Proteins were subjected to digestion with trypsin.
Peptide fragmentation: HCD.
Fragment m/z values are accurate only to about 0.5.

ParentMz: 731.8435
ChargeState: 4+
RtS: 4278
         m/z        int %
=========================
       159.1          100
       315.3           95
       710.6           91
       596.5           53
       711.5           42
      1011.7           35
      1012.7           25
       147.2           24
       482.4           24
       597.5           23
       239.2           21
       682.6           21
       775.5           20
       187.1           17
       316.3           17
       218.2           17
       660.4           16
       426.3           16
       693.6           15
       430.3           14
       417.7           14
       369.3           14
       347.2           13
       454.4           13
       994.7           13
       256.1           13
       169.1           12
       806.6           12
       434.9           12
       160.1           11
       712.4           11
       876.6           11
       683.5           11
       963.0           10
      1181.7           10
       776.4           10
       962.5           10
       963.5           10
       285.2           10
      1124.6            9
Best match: no confident match